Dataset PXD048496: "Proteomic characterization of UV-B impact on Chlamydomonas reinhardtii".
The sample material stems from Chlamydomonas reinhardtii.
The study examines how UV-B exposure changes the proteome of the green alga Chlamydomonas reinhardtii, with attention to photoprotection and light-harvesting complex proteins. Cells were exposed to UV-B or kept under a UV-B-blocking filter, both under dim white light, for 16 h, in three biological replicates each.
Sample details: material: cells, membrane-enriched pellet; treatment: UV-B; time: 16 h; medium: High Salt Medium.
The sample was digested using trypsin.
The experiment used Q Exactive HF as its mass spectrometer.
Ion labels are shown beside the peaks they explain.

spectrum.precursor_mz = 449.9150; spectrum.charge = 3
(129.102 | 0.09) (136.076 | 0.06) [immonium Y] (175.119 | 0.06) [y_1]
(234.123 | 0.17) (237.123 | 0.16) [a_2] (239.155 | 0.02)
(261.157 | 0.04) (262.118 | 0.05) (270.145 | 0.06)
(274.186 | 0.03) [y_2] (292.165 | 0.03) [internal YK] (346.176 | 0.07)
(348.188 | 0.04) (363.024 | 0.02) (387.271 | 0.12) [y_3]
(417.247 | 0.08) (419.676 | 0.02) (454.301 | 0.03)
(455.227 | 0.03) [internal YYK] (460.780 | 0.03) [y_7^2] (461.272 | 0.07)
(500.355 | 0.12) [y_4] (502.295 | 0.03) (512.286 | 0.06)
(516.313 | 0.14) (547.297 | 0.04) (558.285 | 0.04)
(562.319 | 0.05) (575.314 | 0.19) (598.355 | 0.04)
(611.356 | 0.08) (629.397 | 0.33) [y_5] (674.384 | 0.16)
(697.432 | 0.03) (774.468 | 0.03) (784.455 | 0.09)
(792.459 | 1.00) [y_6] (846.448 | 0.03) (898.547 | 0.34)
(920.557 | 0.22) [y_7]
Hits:
  TYYKYELLVR - high
Monoisotopic mass: 1346.7234 Da; Precursor error: -0.2 ppm; Intensity explained: 51%; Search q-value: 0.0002; Protein: Oxygen-evolving enhancer protein 2, chloroplastic (PSBP, P11471); Residues: 183-192; Protein's organism: Chlamydomonas reinhardtii; Order taken from the database: T1-Y3